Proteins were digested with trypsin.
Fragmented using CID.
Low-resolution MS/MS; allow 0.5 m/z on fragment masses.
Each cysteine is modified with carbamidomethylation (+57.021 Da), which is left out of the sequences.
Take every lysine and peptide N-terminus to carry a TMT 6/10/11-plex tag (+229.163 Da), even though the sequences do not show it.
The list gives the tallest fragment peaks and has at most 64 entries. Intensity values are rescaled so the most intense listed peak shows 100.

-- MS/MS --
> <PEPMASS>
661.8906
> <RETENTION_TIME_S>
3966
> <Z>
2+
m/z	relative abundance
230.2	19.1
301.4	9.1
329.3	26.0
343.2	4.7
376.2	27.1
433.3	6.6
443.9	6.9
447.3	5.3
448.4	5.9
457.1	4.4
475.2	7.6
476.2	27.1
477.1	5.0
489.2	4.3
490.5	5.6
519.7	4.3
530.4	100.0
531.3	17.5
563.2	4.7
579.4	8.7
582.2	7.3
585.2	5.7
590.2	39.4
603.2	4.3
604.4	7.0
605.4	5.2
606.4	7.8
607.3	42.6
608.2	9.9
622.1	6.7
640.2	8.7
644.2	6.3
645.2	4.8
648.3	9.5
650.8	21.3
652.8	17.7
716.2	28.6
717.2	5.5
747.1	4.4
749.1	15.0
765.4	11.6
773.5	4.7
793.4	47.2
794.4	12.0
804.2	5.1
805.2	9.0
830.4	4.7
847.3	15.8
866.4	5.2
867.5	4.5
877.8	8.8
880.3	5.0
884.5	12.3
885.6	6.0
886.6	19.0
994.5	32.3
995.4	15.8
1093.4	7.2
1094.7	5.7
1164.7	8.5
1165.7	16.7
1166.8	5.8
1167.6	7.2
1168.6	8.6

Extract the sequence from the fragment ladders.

Precursor (2+) at m/z 661.8906: neutral mass 1321.767 Da.

With water plus a proton (19.018) as the starting point, the y ladder from the C-terminus reads:
y1 376.2: +357.2 = K(+229.16)
y2 433.3: +57.1 = G
y3 530.4: +97.1 = P
y4 716.2: +185.8 = W
y5 847.3: +131.1 = M
y6 994.5: +147.2 = F
MH+ - last y ion: 328.3 = V with the terminal +229.16

From a start of one proton (1.007), the b ions read from the N-terminal end:
b1 329.3: +328.3 = V with the terminal +229.16
b2 476.2: +146.9 = F
b3 607.3: +131.1 = M
b4 793.4: +186.1 = W
Difference between MH+ less water and the last b ion: 511.4 = a gap, left open

Record: peptide VFMWPGK, matched; mass 1321.762 Da, calculated.

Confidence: 0.99
What each peak is:
530.4	y(3)
793.4	b(4)
607.3	b(3)
994.5	y(6)
716.2	y(4)
376.2	y(1)
476.2	b(2)
329.3	b(1)
652.8	precursor-18^2
531.3	y(3) 13C
995.4	y(6) 13C
847.3	y(5)
794.4	b(4) 13C
765.4	a(4)
608.2	b(3) 13C
301.4	a(1)
579.4	a(3)
433.3	y(2)
448.4	a(2)
717.2	y(4) 13C
477.1	b(2) 13C
830.4	y(5)-17